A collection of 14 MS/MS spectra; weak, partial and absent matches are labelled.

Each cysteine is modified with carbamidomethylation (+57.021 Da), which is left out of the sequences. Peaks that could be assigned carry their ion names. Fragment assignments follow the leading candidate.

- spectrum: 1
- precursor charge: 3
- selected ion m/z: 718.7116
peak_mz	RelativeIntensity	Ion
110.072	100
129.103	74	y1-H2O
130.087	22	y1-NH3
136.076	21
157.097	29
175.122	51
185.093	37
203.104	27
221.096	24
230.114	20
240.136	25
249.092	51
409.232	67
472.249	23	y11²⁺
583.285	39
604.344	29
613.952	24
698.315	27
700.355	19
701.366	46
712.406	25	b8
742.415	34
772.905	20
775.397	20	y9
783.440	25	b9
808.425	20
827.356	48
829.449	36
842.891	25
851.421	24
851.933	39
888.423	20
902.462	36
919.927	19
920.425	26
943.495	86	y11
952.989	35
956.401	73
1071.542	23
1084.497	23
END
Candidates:
1. GGAGKLEVAQTQAPAATGGEAAAK: 60%
2. other: 40%

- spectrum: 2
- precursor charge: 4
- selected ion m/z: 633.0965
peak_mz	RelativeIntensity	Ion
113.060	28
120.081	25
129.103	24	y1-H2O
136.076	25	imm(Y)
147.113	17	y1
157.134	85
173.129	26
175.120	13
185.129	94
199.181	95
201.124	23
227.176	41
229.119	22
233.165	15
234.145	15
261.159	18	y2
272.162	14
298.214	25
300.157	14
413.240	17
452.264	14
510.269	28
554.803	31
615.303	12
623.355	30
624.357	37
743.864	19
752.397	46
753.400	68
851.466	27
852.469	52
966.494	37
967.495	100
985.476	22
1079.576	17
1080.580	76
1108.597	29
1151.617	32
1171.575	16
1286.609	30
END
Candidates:
1. [Acetyl]-ATLKDQLIYNLLKEEQTPQNK: 60%
2. other: 40%

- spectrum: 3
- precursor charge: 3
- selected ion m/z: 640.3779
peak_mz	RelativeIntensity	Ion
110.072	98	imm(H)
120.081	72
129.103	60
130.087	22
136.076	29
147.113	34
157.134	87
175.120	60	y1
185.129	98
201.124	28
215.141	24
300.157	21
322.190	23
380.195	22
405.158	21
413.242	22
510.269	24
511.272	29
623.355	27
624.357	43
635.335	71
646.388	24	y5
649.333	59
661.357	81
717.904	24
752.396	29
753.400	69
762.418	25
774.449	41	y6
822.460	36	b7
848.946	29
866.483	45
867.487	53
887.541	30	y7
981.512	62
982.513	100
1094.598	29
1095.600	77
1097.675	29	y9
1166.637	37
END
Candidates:
1. M[Oxidation]PLHTIIPLLQELTKR: 90%
Modified residues: oxidation on M1
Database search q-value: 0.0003
Source protein: WD repeat-containing protein 43 (WDR43, Q15061)

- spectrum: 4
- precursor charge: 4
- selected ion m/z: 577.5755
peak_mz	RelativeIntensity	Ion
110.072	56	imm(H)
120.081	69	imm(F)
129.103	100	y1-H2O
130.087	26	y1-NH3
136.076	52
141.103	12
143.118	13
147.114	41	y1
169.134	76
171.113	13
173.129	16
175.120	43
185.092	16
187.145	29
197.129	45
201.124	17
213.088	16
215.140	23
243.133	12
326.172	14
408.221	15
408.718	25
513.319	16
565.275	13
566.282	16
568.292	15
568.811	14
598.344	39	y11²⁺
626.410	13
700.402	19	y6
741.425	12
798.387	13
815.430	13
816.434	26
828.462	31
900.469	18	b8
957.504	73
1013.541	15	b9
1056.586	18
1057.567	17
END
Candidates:
1. KGHFTSLELVPPSTLTTTHLK: 90%
Modified residues: none
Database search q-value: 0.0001
Source protein: Microtubule-actin cross-linking factor 1, isoforms 1/2/3/4/5 (MACF1, Q9UPN3)

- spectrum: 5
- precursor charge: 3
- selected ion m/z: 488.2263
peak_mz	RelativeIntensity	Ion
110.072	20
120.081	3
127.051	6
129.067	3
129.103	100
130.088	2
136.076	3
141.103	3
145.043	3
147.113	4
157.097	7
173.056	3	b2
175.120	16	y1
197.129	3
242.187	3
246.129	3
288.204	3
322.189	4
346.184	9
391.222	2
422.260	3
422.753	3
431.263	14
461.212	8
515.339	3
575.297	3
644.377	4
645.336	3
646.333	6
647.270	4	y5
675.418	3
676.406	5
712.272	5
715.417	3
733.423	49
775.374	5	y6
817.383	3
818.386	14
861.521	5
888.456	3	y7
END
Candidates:
1. GDECILKDNNER: 90%
Modified residues: only the fixed ones
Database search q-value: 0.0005
Source protein: Desmoplakin (DSP, P15924)

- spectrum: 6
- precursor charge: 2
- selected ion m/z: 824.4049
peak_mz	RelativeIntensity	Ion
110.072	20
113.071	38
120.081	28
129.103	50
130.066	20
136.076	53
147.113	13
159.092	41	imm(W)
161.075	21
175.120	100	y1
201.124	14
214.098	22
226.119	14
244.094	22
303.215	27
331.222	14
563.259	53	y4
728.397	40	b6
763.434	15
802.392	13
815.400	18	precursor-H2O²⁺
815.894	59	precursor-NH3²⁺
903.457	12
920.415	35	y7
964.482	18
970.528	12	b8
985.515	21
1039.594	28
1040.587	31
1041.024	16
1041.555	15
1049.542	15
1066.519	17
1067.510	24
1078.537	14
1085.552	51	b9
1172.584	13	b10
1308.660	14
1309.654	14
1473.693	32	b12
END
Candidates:
1. RLTLEDLEDSWDR: 90%
Modified residues: none
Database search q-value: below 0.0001
Source protein: Pre-mRNA-processing-splicing factor 8 (PRPF8, Q6P2Q9)

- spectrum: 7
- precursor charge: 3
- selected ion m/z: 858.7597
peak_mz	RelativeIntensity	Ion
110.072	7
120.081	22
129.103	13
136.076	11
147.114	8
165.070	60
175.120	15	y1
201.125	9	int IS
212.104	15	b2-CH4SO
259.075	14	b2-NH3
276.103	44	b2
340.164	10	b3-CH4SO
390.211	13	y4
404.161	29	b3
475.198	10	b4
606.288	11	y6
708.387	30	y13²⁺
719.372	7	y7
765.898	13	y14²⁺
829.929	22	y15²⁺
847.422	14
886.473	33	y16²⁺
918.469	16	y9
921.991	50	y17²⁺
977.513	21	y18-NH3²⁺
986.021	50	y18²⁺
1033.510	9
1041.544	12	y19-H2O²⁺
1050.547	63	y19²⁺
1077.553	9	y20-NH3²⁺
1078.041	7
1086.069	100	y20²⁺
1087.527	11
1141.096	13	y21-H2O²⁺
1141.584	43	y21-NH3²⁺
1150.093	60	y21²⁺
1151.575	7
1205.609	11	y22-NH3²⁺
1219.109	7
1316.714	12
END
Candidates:
1. M[Oxidation]QQAEQALQDILRDAQISEGASR: 99%
Modified residues: oxidation on M1
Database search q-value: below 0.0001
Source protein: Laminin subunit gamma-2 (LAMC2, Q13753)

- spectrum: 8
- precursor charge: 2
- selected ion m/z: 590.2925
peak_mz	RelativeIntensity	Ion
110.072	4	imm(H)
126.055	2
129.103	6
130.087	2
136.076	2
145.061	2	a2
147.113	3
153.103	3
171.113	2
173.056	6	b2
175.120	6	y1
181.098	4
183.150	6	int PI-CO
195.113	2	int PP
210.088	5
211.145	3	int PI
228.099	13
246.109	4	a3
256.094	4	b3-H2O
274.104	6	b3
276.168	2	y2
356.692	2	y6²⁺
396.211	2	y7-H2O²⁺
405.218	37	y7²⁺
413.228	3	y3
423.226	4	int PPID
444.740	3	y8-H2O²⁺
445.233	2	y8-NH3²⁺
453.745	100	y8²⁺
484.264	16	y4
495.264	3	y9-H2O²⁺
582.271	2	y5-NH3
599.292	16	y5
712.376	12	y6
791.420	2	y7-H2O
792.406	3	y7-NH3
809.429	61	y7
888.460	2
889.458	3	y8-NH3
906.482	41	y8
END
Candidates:
1. DGTPPIDAHTR: 99%
Modified residues: none
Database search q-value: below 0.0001
Source protein: Transforming growth factor-beta-induced protein ig-h3 (TGFBI, Q15582)

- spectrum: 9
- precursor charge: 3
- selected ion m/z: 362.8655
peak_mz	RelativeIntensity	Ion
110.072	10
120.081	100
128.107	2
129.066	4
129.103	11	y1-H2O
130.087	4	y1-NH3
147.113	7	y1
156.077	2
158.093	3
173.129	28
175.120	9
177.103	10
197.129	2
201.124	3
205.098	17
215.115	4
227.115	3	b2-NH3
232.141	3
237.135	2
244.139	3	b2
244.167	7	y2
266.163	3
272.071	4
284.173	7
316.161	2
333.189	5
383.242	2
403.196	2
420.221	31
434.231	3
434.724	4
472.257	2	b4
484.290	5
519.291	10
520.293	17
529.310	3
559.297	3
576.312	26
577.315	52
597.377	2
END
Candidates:
1. SRVEEELPK: 80%
2. other: 20%

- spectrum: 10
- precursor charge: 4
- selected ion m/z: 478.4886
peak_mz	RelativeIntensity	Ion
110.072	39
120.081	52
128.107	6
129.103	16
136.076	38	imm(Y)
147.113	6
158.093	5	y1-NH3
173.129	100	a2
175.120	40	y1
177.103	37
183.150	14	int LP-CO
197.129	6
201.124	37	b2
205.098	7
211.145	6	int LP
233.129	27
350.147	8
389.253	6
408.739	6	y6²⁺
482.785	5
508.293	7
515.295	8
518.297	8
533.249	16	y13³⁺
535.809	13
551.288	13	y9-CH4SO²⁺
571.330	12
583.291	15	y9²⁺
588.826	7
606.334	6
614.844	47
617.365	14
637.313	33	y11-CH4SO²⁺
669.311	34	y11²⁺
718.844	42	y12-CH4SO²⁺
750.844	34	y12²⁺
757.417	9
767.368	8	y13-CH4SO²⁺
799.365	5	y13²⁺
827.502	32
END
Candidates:
1. SILPYGDSM[Oxidation]DRIEKDR: 90%
Modified residues: oxidation on M9
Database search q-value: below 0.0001
Source protein: Collagen alpha-1(XVII) chain (COL17A1, Q9UMD9)

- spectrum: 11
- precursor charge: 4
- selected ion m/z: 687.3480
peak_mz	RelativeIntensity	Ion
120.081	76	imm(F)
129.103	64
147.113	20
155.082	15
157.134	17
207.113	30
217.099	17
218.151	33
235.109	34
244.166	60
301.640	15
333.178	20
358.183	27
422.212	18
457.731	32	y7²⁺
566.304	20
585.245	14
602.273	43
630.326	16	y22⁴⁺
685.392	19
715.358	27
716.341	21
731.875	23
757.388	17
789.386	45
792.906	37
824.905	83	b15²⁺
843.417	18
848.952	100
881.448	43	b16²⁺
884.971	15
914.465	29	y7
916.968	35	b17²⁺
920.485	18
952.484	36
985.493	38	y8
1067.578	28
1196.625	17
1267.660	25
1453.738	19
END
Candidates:
1. DLLHFSSQVAQGM[Oxidation]AFLASKNCIHR: 40%
2. other: 60%

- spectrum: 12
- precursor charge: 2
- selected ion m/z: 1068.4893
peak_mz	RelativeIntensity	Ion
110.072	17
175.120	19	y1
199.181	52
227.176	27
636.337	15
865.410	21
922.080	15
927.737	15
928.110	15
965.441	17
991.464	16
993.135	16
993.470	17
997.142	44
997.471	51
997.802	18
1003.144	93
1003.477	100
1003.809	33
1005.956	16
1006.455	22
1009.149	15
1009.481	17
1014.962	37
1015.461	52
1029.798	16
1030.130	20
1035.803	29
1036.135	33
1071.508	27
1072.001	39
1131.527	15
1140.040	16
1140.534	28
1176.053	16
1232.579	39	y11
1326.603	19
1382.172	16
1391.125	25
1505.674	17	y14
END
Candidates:
1. SNSQTLSDAPFTTCPEGPAR: 60%
2. other: 40%

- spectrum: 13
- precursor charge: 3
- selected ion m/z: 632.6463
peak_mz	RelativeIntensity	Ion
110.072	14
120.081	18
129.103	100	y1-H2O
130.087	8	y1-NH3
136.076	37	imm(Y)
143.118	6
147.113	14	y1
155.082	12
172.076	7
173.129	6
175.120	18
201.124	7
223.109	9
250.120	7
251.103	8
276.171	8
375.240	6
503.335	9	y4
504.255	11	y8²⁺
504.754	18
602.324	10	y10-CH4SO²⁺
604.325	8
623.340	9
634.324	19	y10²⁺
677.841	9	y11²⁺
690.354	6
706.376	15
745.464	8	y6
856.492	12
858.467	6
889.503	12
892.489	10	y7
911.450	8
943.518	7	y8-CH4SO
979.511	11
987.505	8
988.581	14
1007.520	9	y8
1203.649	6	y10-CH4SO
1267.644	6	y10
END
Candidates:
1. YKSYSPYDM[Oxidation]LESIRK: 99%
Modified residues: oxidation on M9
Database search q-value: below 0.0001

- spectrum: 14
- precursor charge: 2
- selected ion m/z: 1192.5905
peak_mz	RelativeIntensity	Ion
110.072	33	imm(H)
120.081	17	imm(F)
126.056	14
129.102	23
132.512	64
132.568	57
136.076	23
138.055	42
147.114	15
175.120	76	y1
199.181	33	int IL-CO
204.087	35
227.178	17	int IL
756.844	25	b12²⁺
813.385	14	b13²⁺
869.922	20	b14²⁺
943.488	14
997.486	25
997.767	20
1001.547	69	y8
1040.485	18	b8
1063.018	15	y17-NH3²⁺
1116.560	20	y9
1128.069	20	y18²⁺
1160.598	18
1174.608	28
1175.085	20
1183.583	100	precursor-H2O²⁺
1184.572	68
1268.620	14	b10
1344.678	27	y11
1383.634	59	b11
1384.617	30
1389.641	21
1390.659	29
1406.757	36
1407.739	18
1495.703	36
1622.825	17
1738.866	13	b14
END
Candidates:
1. EIHQFNRDVEDEILWVGER: 90%
Modified residues: none
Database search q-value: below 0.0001
Source protein: Spectrin beta chain, non-erythrocytic 1 (SPTBN1, Q01082)

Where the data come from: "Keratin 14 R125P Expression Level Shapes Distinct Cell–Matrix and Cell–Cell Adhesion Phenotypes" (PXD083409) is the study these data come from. The specimen is from Homo sapiens. Sample conditions: material: integrin adhesion complexes from keratinocytes; time: 72 h culture; extract: DTBP-crosslinked integrin adhesion complex isolation, in-gel trypsin digestion. The proteins underwent trypsin digestion. The peptides were measured on Q Exactive HF.